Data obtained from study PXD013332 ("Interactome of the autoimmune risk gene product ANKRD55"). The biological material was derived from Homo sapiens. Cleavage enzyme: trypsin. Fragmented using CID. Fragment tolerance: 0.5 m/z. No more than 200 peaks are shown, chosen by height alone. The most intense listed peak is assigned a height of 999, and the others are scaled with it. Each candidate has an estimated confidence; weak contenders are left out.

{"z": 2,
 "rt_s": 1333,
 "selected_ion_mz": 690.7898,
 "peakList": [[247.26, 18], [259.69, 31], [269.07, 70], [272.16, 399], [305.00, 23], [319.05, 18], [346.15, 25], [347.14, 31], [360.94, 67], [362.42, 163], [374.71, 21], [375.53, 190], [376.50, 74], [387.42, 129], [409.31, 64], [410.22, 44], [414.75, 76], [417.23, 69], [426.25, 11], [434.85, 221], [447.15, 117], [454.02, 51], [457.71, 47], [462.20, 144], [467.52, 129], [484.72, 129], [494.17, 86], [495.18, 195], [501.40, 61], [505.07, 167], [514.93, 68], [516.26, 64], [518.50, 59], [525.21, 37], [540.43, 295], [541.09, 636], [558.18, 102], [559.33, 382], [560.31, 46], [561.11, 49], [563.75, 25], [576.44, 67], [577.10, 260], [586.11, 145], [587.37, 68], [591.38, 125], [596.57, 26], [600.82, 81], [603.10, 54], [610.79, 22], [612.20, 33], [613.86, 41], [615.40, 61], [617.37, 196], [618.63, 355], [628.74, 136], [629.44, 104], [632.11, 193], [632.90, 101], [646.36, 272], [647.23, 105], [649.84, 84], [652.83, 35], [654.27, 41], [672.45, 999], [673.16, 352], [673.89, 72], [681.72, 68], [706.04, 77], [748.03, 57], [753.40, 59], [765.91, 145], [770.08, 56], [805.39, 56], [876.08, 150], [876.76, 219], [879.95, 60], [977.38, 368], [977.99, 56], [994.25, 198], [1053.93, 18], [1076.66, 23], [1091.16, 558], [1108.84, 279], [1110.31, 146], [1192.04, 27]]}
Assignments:
y2	272.16
y6	558.18
y10	876.08
y11	977.38
b2	305.00
b4	505.07
b11	994.25
y6-NH3	541.09
b7-H2O	748.03
b12-H2O	1091.16
precursor-H2O^2	681.72
Peptide: (+42.01)-M(+15.99)DVTSSSGGGGDPR (0.99)
PTMs: acetylation on the N-terminus and oxidation on M1; Mass error: +2.0 ppm; Intensity explained: 24%; Cleavages seen: 6 of 13; Order not fixed by the main ion series: M1-D2, S5-G8, P13-R14